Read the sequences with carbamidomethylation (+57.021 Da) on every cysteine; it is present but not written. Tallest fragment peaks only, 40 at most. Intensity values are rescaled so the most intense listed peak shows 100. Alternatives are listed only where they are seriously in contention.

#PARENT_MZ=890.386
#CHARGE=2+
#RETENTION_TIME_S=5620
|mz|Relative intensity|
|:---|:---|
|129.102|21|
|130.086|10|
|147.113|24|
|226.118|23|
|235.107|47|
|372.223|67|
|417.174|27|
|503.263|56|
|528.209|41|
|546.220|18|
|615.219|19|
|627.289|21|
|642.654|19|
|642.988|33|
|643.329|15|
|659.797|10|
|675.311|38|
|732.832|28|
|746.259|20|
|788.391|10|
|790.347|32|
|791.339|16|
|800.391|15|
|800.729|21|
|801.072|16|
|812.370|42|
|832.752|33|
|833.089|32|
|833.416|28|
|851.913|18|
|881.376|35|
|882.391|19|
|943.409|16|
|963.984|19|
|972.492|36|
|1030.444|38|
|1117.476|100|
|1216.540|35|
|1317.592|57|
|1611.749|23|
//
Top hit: EAN[+0.9840]FTVSSMHGDMPQK (confidence 0.99)
Chemical formula: C74H114N20O27S2
Explained intensity: 54%
Bond coverage: 12 of 15
Protein's organism: Homo sapiens
Measured neutral mass: 1778.757 Da
Interpreted peaks: 147.11 is y1, 372.22 is y3, 503.26 is y4, 675.31 is y6, 812.37 is y7, 943.41 is y8, 1030.44 is y9, 1117.48 is y10, 1216.54 is y11, 1317.59 is y12, 732.83 is y13^2+, 790.35 is y14^2+, 129.10 is y1-18, 130.09 is y1-17, 546.22 is b5-18, 881.38 is precursor-18^2+, 226.12 is internal PQ

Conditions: Species sampled: Homo sapiens. Sample conditions: strain: K562; treatment: none (nuclear proteome); extract: nuclear extract, FASP digest; method: label-free, SAX fractionation; fraction: SAX pH 8. Digestion: trypsin. The experiment used HCD for fragmentation.